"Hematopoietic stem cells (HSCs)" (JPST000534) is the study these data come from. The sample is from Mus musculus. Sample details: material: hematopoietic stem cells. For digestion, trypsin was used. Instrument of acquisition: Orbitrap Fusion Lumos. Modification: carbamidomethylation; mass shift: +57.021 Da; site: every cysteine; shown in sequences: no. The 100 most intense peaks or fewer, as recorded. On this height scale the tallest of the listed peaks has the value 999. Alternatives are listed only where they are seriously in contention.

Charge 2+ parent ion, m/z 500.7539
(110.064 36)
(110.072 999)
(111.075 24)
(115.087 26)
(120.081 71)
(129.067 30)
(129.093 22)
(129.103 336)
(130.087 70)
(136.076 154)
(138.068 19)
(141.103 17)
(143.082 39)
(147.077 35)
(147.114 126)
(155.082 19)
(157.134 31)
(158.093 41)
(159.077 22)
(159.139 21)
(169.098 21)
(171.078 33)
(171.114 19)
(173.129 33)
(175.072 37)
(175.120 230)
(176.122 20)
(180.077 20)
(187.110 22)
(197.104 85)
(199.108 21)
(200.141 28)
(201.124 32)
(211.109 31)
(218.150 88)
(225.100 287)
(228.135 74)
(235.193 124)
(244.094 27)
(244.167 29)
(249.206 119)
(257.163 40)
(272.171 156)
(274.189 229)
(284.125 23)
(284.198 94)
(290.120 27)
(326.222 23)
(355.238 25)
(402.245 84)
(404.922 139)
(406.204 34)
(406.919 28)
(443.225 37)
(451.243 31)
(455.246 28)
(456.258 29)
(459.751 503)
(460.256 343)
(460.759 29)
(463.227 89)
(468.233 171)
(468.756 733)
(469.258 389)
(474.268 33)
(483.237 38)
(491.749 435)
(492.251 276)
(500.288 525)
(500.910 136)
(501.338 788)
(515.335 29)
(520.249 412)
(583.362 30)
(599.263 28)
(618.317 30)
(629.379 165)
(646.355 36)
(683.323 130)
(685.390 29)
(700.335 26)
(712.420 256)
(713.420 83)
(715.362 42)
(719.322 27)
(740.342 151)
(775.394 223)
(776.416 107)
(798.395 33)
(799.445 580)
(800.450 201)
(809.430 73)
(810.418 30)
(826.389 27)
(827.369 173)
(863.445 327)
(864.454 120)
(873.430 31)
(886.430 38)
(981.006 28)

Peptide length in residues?
Residues: 8.

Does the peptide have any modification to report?
The answer is yes: oxidation on M3.

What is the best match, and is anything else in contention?
* HSM[+15.9949]NILNR (confidence 0.99)

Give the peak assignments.
110.072 immonium H | 468.756 p-CH4SO++ | 799.445 y7-CH4SO | 491.749 p-H2O++ | 469.258 p-CH4SO++ isotope | 863.445 y7 | 225.100 b2 | 492.251 p-H2O++ isotope | 712.420 y6-CH4SO | 175.120 y1 | 800.450 y7-CH4SO isotope | 629.379 y5 | 864.454 y7 isotope | 776.416 y6 | 197.104 a2 | 402.245 y3 | 713.420 y6-CH4SO isotope | 158.093 y1-NH3 | 798.395 a7 | 515.335 y4 | 599.263 b5 | 826.389 b7 | 111.075 immonium H isotope | 176.122 y1 isotope